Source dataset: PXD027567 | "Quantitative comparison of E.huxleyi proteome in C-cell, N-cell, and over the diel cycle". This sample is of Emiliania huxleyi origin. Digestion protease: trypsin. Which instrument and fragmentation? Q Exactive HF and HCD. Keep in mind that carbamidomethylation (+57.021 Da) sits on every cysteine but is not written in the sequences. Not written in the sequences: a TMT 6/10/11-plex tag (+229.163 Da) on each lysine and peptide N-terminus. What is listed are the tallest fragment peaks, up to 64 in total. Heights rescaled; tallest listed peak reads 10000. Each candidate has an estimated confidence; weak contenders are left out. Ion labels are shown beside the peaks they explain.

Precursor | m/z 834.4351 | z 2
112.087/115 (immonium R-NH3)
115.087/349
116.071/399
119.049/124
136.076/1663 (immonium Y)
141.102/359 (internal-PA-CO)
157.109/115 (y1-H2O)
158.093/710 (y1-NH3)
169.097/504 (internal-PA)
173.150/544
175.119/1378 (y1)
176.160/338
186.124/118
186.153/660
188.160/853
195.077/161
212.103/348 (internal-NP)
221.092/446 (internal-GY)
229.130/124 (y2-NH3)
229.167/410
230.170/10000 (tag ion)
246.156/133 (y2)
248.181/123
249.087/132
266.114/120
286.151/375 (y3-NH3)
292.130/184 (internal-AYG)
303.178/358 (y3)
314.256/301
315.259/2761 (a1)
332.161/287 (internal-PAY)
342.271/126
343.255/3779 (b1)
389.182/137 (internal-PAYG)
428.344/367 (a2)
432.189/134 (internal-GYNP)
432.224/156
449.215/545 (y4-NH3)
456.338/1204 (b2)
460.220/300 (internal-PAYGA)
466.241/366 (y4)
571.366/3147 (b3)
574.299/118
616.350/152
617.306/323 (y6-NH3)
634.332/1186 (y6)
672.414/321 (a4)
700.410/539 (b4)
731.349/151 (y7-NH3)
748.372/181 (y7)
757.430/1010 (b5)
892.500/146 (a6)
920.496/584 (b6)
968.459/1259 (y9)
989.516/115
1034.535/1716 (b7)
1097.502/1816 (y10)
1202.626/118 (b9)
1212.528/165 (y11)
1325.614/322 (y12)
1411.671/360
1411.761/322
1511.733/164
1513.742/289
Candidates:
1. LIDEGYNPAYGAR (secure)
Modified residues: only the fixed ones; Elemental formula: C72[13C]4H115N18[15N]O23; Monoisotopic mass: 1666.8518 Da; Mass error: +2.3 ppm; Matched intensity: 86%; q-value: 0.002; Protein match: Clp protease ATP binding subunit (clpC, Q4G3D0); Residues: 755-767; Organism: Emiliania huxleyi; Neutral mass: 1666.856 Da